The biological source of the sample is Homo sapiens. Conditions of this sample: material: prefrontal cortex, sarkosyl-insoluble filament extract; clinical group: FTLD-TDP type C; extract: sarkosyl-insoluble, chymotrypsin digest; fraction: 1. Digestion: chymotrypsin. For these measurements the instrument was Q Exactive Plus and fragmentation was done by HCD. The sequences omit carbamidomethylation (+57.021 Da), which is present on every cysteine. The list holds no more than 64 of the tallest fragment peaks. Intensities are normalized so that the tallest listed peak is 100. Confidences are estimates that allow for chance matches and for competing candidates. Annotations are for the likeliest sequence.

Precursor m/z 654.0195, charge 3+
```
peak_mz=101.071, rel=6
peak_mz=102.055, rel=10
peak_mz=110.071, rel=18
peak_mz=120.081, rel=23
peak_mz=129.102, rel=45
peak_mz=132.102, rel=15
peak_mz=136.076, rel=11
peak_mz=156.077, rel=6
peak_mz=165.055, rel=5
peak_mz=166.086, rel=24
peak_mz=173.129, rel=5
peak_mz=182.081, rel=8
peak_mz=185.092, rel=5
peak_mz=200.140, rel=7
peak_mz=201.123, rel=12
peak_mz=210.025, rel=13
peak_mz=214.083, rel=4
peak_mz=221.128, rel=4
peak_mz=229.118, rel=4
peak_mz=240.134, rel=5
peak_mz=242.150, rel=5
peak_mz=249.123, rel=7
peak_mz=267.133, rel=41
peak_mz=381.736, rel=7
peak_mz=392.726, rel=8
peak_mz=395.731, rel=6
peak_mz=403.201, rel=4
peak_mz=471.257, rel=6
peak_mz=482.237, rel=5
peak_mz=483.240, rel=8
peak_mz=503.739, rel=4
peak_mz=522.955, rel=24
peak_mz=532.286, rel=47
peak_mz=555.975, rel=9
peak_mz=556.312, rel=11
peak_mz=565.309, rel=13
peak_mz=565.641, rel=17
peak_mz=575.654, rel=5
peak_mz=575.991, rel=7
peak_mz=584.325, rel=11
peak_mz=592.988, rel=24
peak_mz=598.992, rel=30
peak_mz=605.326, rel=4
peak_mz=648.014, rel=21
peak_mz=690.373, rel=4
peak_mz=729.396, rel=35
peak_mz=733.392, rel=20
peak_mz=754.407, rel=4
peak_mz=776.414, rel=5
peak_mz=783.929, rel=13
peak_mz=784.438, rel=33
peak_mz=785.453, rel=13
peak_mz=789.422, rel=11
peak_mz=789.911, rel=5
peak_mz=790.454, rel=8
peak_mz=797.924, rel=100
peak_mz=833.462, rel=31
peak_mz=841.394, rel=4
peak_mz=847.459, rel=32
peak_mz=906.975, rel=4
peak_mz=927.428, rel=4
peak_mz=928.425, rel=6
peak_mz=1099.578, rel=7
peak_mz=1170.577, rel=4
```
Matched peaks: 102.055 Imm-E, 110.071 Imm-H, 120.081 Imm-F, 166.086 y1, 249.123 y2-H2O, 267.133 y2, 395.731 b7^2+, 648.014 precursor-H2O^3+, 729.396 b13^2+, 790.454 b7, 797.924 b14^2+, 847.459 b15^2+, 1170.577 y10
ID: ASRTKVFPGERVEHVTF
Reliability: fairly high
Other possibilities: nothing close
Elemental formula: C88H138N26O25 | Calculated mass: 1959.0326 Da | Error: +2.1 ppm | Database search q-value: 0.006 | Source protein: Synaptic vesicle glycoprotein 2A (SV2A, Q7L0J3) | Protein positions: 481-497 | Observed mass: 1959.037 Da | Order taken from the database: A1-F7, P8-E13